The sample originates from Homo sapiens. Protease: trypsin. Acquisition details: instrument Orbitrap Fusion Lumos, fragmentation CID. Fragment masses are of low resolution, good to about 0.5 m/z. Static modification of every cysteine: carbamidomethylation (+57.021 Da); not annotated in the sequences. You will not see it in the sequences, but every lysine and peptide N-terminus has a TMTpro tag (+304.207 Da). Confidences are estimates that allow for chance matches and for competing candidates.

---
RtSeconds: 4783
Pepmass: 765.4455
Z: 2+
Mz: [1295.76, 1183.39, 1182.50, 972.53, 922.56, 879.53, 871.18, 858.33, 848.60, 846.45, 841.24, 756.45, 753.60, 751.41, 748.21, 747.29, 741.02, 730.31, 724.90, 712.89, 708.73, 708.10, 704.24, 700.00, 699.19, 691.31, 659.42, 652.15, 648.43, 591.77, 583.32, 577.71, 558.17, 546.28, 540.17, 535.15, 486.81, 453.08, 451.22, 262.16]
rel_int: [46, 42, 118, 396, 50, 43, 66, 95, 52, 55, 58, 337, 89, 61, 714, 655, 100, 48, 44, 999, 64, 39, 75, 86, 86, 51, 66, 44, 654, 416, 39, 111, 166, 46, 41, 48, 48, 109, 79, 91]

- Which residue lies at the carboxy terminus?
  The residue is serine (S).

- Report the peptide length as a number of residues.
  Peptide length = 11 residues.

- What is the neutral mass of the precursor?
  A neutral mass of 1528.876 Da follows from (m/z − 1.00728) × 2.

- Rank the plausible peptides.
  QLLQANPILES
Match confidence: secure, 99%

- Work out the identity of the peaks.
  y5-H2O+ 540.17, b2+ 546.28, y5+ 558.17, b3+ 659.42, parent-H2O++ 756.45, b5-NH3+ 841.24, b5+ 858.33, y8+ 871.18, b6+ 972.53, b8+ 1182.50, b8+ 13C 1183.39, b9+ 1295.76

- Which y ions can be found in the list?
  y5 and y8.

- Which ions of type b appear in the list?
  b2, b3, b5, b6, b8 and b9.

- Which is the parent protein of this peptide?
  Myosin-10 (MYH10, P35580), residues 217 to 227.